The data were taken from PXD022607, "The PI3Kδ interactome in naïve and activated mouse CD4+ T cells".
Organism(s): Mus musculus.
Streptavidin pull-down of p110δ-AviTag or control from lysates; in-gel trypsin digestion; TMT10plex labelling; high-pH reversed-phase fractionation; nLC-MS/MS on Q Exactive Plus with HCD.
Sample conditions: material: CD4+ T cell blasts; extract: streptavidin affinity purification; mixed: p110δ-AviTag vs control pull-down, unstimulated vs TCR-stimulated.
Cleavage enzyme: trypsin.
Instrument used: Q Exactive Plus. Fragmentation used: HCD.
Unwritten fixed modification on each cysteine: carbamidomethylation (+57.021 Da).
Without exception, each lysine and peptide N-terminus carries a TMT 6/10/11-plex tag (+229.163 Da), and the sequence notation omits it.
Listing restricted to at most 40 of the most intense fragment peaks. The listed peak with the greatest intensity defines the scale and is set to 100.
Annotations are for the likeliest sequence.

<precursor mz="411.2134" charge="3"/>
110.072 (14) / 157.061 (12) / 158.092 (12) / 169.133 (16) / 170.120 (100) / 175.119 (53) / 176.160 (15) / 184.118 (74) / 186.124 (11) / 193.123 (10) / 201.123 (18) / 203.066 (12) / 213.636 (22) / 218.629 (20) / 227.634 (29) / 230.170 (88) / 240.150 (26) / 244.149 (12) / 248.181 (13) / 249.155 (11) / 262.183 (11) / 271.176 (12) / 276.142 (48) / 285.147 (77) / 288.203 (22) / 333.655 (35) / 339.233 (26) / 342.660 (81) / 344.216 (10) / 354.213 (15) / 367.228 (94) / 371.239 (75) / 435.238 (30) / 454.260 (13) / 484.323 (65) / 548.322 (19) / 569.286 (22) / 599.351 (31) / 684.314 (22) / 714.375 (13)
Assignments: y1 +R (175.119), y2 +I (288.203), y3 +M(+15.99) (435.238), y4 +I (548.322), b1 +H (367.228), b1++ (184.118), b2 +S (454.260), b2++ (227.634), b3 +D (569.286), b3++ (285.147), b4 +N(+0.98) (684.314), b4++ (342.660), y1-NH3 (158.092), y2-NH3 (271.176), y3-CH4SO (371.239), y4-CH4SO (484.323), y5-CH4SO (599.351), y6-CH4SO (714.375), b2-H2O++ (218.629), b3-H2O++ (276.142), b4-H2O++ (333.655), a1 (339.233), int SD (203.066), imm(H) (110.072), intact tag (230.170)
Putative peptide: HSDN(+0.98)IM(+15.99)IR, almost certain
Mods: deamidation on N4 and oxidation on M6
Monoisotopic mass: 1230.6230 Da
Error: -3.7 ppm
Bonds covered: 7 of 7
Precursor neutral mass: 1230.618 Da